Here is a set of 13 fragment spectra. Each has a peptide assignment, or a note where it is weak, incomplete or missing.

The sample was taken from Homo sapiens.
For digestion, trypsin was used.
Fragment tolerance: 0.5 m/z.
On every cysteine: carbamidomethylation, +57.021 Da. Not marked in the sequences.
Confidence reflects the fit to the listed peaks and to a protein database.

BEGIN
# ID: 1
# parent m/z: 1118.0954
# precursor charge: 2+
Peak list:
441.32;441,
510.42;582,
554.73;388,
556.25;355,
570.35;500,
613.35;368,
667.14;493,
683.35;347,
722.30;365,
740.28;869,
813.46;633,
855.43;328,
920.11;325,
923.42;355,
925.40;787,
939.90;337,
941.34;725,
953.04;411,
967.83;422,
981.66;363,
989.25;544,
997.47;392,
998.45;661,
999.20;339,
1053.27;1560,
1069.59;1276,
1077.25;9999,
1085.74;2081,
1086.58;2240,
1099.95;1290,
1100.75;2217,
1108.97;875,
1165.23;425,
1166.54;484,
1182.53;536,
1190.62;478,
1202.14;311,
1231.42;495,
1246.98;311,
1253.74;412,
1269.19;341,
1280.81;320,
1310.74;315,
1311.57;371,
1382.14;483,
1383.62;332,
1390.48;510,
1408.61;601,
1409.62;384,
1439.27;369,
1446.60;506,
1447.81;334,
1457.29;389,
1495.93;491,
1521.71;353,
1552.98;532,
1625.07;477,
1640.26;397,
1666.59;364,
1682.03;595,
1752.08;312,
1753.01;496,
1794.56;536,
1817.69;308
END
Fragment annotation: nothing assigned
Best match: no confident match
Precursor neutral mass: 2234.176 Da

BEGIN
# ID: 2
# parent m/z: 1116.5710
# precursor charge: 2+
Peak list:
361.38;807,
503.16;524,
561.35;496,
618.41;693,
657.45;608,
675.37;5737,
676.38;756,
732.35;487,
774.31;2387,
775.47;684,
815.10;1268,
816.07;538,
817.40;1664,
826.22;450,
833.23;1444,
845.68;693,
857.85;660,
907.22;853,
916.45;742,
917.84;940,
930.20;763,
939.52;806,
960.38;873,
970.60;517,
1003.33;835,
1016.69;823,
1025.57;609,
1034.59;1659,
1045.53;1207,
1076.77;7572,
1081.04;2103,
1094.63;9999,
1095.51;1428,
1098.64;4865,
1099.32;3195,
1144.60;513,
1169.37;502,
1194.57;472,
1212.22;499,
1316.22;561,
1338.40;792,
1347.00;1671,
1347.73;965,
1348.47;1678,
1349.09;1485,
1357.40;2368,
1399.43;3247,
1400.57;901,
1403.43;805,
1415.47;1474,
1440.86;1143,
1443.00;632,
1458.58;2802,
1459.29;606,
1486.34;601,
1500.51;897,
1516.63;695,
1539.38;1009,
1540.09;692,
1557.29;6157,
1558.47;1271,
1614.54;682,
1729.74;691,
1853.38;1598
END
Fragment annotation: 361.38 is y3; 561.35 is y5; 618.41 is y6; 675.37 is y7; 676.38 is y7 13C; 774.31 is y8; 775.47 is y8 13C; 960.38 is y19(2+); 1016.69 is y10; 1458.58 is b14; 1614.54 is b16
Best match: DVVMTQTPASVSEP[+15.9949]VGGTVTIK (25%) or DMLQAEKAEVAEALTKAEAGR via the M+1 peak (15%)
Precursor neutral mass: 2231.127 Da

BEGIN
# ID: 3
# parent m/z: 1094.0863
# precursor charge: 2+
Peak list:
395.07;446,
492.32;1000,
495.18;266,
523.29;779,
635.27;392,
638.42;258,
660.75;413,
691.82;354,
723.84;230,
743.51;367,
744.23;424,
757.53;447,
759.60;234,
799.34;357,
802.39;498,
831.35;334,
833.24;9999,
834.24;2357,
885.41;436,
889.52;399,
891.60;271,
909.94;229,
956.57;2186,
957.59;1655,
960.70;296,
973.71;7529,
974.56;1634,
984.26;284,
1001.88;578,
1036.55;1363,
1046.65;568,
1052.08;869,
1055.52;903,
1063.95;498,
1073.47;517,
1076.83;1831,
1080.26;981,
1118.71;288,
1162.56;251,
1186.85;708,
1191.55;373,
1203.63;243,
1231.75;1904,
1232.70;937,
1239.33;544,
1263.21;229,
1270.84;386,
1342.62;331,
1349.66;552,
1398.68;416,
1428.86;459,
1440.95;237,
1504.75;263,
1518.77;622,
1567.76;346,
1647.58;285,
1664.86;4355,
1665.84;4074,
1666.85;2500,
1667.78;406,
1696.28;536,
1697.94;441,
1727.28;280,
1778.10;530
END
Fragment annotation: 523.29 is b5; 833.24 is y15(2+); 956.57 is y8; 957.59 is y8 13C; 973.71 is y18(2+); 1055.52 is y9; 1231.75 is b12; 1232.70 is b12 13C; 1567.76 is y14; 1664.86 is y15; 1665.84 is y15 13C
Best match: LQPALPPEAQSVPELE[+14.0157]EVAR (15%) or LQPALPPEAQSVPELEE[+14.0157]VAR (10%) or LQPALPPEAQSVPE[+14.0157]LEEVAR (10%)
Precursor neutral mass: 2186.158 Da

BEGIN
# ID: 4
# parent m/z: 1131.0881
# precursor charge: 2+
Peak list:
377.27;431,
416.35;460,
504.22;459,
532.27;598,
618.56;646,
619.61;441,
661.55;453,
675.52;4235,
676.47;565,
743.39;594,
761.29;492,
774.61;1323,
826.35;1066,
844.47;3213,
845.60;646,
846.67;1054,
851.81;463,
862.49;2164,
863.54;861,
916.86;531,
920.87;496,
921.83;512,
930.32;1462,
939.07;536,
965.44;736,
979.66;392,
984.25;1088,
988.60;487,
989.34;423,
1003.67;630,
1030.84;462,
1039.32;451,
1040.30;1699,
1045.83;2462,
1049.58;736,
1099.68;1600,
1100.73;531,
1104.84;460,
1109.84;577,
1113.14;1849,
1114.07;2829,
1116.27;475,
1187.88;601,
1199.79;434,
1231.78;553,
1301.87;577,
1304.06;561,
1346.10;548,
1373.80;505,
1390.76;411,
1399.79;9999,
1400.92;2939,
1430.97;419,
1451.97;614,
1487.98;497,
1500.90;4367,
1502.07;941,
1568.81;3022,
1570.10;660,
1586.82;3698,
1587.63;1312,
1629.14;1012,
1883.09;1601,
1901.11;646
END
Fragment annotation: 618.56 is y6; 675.52 is y7; 676.47 is y7 13C; 774.61 is y8; 916.86 is y10; 1003.67 is y11; 1373.80 is y15; 1399.79 is b14-17; 1400.92 is b14-17 13C; 1487.98 is b15; 1568.81 is b16-18; 1586.82 is b16; 1587.63 is b16 13C; 1883.09 is b20-18; 1901.11 is b20
Best match: [+27.9949]-ADIVMTQTPSSVSAAVGGTVTIK (40%)
Precursor neutral mass: 2260.162 Da

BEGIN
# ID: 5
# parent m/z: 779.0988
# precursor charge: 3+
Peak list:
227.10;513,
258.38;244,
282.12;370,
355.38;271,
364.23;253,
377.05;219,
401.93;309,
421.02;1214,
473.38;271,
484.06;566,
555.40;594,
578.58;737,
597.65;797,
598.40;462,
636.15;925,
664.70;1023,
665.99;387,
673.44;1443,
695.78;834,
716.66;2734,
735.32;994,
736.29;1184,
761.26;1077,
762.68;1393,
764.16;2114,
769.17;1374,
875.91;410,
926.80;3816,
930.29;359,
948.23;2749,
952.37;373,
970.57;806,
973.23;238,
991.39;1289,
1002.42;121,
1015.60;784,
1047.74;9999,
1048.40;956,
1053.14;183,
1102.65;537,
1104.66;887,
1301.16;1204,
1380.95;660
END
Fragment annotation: 355.38 is b3; 484.06 is b4; 875.91 is y14(2+); 926.80 is y15(2+); 952.37 is b8-18; 970.57 is b8; 991.39 is y16(2+); 1047.74 is y17(2+); 1102.65 is y18-18(2+)
Best match: LQLETE[+14.0157]IEALKEELLFM[+15.9949]KK (15%) or LQLETEIE[+14.0157]ALKEELLFM[+15.9949]KK (15%)
Precursor neutral mass: 2334.275 Da

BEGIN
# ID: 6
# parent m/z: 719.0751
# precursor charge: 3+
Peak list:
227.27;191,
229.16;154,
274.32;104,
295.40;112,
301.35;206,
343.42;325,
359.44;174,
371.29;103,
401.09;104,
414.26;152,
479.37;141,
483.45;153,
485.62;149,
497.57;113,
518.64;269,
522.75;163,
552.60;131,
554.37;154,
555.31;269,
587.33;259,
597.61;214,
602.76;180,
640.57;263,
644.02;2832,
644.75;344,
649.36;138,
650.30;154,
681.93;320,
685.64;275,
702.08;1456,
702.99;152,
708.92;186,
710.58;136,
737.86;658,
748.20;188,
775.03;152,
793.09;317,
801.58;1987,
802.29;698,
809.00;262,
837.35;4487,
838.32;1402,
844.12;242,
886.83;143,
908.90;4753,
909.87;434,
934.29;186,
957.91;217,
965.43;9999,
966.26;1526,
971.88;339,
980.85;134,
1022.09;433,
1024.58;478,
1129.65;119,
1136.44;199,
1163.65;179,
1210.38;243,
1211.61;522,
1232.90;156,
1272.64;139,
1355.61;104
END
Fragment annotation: 587.33 is y10(2+); 644.02 is y18(3+); 685.64 is y6; 702.08 is y13(2+); 737.86 is y14(2+); 801.58 is y15(2+); 837.35 is y16(2+); 908.90 is y17(2+); 965.43 is y18(2+)
Best match: LLLE[+14.0157]AQAATGFLLDPVKGER (90%)
Mods: methylation on E4
Matched intensity: 66%
Bond coverage: 8 of 19
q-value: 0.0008
Protein's organism: Homo sapiens
Precursor neutral mass: 2154.203 Da

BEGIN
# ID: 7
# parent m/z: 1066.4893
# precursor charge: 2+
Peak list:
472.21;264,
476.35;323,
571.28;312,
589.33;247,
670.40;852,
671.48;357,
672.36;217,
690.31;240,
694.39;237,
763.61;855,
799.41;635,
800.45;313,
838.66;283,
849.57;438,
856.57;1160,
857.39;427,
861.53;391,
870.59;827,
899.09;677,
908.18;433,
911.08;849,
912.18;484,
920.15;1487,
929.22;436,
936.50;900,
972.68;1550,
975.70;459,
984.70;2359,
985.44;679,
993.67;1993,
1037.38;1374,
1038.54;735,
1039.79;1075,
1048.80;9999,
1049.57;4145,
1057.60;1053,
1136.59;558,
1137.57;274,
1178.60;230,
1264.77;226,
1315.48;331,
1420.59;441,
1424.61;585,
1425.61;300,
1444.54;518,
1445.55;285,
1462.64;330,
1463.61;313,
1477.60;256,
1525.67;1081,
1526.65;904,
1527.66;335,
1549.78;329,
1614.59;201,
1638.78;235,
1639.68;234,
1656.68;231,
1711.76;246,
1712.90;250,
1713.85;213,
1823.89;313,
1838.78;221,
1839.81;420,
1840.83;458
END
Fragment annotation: 476.35 is y4; 589.33 is b5-18; 670.40 is y6; 671.48 is y6 13C; 690.31 is b6-18; 763.61 is y13(2+); 799.41 is y7; 800.45 is y7 13C; 856.57 is y15(2+); 870.59 is b15-18(2+); 920.15 is b16-18(2+) or y16(2+); 936.50 is y8; 1037.38 is y9; 1038.54 is y9 13C; 1057.60 is prec-18(2+); 1136.59 is y10; 1137.57 is y10 13C; 1178.60 is b10-18; 1264.77 is y11; 1424.61 is y12; 1425.61 is y12 13C; 1444.54 is b12-18; 1462.64 is b12; 1463.61 is b12 13C; 1525.67 is y13; 1526.65 is y13 13C; 1638.78 is b14-18; 1656.68 is b14; 1711.76 is y15; 1712.90 is y15 13C; 1838.78 is b16-18
Best match: [+42.0106]-SYQSVTCQVTHEGHTVEK (75%)
Precursor neutral mass: 2130.964 Da

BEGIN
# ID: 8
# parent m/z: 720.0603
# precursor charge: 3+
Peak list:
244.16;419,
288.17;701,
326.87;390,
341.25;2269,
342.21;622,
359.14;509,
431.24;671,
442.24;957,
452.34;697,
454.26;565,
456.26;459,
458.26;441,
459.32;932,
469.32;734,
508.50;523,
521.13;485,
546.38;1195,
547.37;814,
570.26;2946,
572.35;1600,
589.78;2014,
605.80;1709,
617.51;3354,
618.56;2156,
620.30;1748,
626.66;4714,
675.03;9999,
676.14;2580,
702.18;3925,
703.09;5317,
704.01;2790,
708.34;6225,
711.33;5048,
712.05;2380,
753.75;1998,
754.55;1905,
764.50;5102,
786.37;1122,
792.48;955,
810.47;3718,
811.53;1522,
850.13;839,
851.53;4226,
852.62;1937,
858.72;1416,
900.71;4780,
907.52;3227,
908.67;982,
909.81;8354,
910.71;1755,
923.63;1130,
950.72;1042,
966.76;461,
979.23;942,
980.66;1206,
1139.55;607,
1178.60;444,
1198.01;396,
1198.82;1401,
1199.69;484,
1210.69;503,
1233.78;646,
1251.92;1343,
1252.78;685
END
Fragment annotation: 244.16 is y2; 326.87 is y6(2+); 341.25 is y3; 359.14 is b7(2+); 442.24 is y4; 452.34 is b4; 454.26 is b8(2+); 546.38 is b10(2+); 589.78 is b11(2+); 617.51 is y13-18(2+); 620.30 is b6; 626.66 is y13(2+); 675.03 is b13(2+); 753.75 is b15(2+); 792.48 is y8-18; 810.47 is y8; 811.53 is y8 13C; 850.13 is b17-18(2+); 900.71 is b18-18(2+); 907.52 is b8; 908.67 is b8 13C; 909.81 is b18(2+); 923.63 is y9; 980.66 is y10; 1178.60 is b11; 1233.78 is y13-18
Best match: RPPTPAPW[+3.9949]PSSGLGTPLTPPK (90%)
Mods: oxidation to kynurenine on W8
Matched intensity: 46%
Bond coverage: 12 of 20
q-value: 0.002
Protein's organism: Homo sapiens
Precursor neutral mass: 2157.159 Da

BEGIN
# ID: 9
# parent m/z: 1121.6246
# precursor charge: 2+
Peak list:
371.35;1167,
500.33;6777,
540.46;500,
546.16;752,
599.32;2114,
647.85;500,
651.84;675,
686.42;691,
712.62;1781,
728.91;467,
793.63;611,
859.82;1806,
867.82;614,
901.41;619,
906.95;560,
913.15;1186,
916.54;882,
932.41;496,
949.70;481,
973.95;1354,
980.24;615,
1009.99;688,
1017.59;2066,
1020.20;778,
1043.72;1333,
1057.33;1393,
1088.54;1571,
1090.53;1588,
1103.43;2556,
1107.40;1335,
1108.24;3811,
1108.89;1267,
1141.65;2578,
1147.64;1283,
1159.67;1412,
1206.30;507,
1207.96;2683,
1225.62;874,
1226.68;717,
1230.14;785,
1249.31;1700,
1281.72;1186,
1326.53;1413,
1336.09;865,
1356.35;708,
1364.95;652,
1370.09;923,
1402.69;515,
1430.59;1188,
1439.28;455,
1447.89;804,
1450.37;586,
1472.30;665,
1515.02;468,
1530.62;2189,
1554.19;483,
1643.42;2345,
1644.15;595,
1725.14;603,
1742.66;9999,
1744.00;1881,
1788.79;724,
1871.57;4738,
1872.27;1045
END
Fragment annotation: nothing assigned
Best match: no reliable match
Precursor neutral mass: 2241.235 Da

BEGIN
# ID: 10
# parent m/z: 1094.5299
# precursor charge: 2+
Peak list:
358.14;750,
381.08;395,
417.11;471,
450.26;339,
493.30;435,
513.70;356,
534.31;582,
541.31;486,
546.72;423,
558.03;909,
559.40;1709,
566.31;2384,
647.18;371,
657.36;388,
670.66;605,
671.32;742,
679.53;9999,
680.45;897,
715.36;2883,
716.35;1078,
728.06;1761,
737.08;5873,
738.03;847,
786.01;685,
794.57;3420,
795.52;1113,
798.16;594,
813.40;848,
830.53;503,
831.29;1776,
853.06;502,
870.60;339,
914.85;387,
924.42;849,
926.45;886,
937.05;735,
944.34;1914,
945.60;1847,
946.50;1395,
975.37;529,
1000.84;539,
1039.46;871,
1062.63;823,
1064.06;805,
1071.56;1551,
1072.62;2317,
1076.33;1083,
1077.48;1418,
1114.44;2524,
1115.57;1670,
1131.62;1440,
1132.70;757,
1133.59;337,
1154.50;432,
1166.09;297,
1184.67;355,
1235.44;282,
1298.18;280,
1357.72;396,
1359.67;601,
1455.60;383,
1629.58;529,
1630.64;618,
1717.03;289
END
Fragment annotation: 381.08 is b4-18; 541.31 is y5-18; 559.40 is y5; 566.31 is y10(2+); 679.53 is y12(2+); 715.36 is y6; 728.06 is y13-18(2+); 737.08 is y13(2+); 794.57 is y14(2+); 813.40 is b8-18 or y7-17; 830.53 is y7; 831.29 is b8; 870.60 is y8-17; 926.45 is b9-18; 944.34 is b9; 1039.46 is b10-18; 1114.44 is y10-17; 1115.57 is y10-17 13C; 1131.62 is y10; 1132.70 is y10 13C; 1154.50 is b11; 1357.72 is y12; 1455.60 is b14-18; 1629.58 is b15; 1630.64 is b15 13C
Best match: [+26.0157]-AAETSDDDLIPFGDRPTVSR (85%)
Mods: an acetaldehyde adduct on the N-terminus
Matched intensity: 61%
Bond coverage: 9 of 19
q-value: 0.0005
Protein's organism: Homo sapiens
Precursor neutral mass: 2187.045 Da

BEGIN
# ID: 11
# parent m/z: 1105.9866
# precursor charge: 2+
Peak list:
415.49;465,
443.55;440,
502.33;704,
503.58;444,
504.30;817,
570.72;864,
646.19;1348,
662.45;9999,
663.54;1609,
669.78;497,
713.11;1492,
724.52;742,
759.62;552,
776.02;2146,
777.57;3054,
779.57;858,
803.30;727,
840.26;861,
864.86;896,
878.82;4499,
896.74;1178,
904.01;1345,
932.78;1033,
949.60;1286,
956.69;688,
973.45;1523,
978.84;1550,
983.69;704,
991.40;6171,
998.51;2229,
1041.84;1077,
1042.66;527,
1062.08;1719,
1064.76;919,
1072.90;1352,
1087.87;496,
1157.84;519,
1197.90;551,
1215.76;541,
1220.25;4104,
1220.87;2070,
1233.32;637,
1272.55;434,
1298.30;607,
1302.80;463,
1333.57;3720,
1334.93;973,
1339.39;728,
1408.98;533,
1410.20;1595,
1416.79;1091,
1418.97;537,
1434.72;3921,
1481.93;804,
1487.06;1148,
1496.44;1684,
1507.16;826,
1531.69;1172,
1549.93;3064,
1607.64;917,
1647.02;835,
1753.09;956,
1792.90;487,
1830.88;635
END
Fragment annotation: 662.45 is y6; 663.54 is y6 13C; 759.62 is y7-18; 777.57 is y7; 878.82 is y8; 978.84 is b8; 991.40 is y9; 1087.87 is y10-17; 1215.76 is y11-18; 1220.87 is b10; 1333.57 is b11; 1416.79 is b12-18; 1434.72 is b12; 1531.69 is b13-18; 1549.93 is b13; 1607.64 is y14; 1647.02 is b14; 1830.88 is b16-18
Best match: [+42.0106]-GLFDEEMNEILTDPSDDTK (40%)
Precursor neutral mass: 2209.959 Da

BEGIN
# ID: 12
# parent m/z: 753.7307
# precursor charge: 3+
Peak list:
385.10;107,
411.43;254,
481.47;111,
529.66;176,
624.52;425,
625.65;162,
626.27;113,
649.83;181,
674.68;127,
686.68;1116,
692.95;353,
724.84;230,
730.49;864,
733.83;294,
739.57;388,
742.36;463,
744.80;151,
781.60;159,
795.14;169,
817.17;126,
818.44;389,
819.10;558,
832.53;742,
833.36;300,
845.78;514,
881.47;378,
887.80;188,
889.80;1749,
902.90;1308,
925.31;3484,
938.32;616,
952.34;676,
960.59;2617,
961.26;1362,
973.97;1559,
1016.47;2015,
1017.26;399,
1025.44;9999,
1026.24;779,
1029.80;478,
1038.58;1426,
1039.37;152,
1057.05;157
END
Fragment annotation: 730.49 is y11-18(2+); 818.44 is b15(2+); 832.53 is y13(2+); 889.80 is y14(2+); 902.90 is b16-18(2+) or b16-17(2+); 925.31 is y15(2+); 960.59 is y16(2+); 1016.47 is y17-17(2+) or y17-18(2+); 1025.44 is y17(2+)
Best match: [+26.0157]-ALEAANGELEVKIRDWYQK (75%)
Precursor neutral mass: 2258.170 Da

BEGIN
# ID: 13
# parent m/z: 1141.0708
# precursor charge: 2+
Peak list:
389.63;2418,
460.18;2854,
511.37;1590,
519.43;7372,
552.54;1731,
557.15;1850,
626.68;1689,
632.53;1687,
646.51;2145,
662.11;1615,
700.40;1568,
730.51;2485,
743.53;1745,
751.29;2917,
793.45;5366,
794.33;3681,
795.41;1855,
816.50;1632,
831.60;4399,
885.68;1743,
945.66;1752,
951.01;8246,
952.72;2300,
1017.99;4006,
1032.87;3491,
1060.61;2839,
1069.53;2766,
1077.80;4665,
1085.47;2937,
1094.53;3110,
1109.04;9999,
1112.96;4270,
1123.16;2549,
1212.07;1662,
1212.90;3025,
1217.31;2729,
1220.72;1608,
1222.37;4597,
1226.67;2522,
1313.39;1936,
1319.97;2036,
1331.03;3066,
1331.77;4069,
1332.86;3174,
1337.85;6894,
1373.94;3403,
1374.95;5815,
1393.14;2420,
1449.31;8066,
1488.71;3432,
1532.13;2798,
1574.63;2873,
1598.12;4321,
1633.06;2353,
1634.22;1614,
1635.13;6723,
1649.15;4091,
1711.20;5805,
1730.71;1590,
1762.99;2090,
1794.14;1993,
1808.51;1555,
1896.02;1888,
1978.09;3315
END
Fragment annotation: 519.43 is y4; 632.53 is y5; 831.60 is b8; 1331.03 is b13; 1337.85 is y12; 1598.12 is y14; 1711.20 is y15; 1762.99 is b17; 1978.09 is b19
Best match: ISDGVVLFIDAAEGVM[+31.9898]LNTER (90%)
Mods: dioxidation on M16
Matched intensity: 19%
Bond coverage: 8 of 20
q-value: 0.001
Protein's organism: Homo sapiens
Precursor neutral mass: 2280.127 Da